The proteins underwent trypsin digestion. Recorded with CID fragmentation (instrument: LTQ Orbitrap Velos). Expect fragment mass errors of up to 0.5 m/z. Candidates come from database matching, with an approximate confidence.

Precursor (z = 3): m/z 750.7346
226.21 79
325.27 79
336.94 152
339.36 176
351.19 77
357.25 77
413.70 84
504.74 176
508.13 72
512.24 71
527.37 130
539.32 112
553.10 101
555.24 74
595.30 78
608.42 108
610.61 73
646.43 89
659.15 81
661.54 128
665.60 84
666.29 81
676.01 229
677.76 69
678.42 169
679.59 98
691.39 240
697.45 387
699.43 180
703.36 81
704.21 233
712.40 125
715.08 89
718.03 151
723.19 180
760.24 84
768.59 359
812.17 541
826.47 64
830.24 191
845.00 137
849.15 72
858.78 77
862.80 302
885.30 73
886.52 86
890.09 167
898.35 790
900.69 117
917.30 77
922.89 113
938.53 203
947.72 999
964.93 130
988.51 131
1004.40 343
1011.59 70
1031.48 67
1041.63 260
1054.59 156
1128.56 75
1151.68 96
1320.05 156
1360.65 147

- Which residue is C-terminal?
  Arginine, R.

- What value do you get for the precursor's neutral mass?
  2249.182 Da; that is (m/z − 1.00728) times 3.

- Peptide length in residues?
  A total of 21 residues.

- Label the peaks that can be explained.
  y(5) at 678.42 | y(12) 2+ at 704.21 | y(13) 2+ +E at 768.59 | y(14) 2+ +S at 812.17 | y(15) 2+ +T at 862.80 | y(16) 2+ +A at 898.35 | y(17) 2+ +V at 947.72 | y(18) 2+ +I at 1004.40 | y(19) 2+ +T at 1054.59 | b(4) at 357.25 | b(6) +VA at 527.37 | b(11) at 988.51 | b(19) 2+ at 964.93 | y(17)-H2O 2+ at 938.53 | b(3)-H2O at 226.21 | b(9)-H2O at 826.47 | b(8)-H2O or y(19)-H2O 3+ at 697.45 | y(5) iso1 at 679.59

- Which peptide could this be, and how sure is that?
  AATIVATSEGSLWGLDRVTFR
ID confidence: 99%
Could also be: none in contention

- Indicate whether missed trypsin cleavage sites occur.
  Yes, 1; the enzyme did not cut after R17.